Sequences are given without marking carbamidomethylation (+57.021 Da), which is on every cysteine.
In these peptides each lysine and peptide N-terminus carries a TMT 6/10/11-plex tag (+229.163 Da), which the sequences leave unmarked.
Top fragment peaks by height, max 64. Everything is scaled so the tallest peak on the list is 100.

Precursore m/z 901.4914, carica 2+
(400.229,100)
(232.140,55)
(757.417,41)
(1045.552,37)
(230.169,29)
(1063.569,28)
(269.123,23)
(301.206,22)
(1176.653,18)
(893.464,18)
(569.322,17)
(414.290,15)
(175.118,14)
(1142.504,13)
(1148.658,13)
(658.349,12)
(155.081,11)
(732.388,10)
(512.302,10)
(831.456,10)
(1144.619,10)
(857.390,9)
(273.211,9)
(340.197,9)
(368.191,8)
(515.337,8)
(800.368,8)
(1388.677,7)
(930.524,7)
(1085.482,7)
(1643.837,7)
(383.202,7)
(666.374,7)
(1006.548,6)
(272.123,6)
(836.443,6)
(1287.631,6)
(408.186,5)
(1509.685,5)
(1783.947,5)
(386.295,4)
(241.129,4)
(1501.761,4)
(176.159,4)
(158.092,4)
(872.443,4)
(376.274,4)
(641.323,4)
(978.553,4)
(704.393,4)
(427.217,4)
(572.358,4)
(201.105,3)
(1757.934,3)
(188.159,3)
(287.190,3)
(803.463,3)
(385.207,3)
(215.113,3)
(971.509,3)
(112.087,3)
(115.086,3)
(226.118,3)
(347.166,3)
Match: ALTGCVVDVPTLDGR
Confidence: high, 99%
Modifications: only the fixed ones
Chemical formula: C74[13C]4H133N20[15N]O25S
Precursor mass error: +4.2 ppm
Intensity explained: 47%
Backbone bonds with an ion: 12 of 14
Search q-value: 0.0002
Protein: DnaJ homolog subfamily B member 13 (NEMVEDRAFT_v1g188073, A7SC61)
Location: 235-249
Annotated peaks:
immonium R-NH3 112.087
y1-NH3 158.092
y1 175.118
y2-NH3 215.113
tag ion 230.169
y2 232.140
a1 273.211
b1 301.206
y3 347.166
a2 386.295
b2 414.290
int(PTLD) 427.217
b3 515.337
b4 572.358
y6-NH3 641.323
y6 658.349
a5 704.393
b5 732.388
y7 757.417
a6 803.463
b6 831.456
y8 872.443
b7 930.524
y9 971.509
b8 1045.552
b9 1144.619
y12 1287.631
y13 1388.677
y14 1501.761

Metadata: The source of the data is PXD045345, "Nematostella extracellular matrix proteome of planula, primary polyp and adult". This sample is of Nematostella vectensis origin. The sample: material: decellularized mesoglea (extracellular matrix). The digesting enzyme was trypsin. Instrument used: Q Exactive.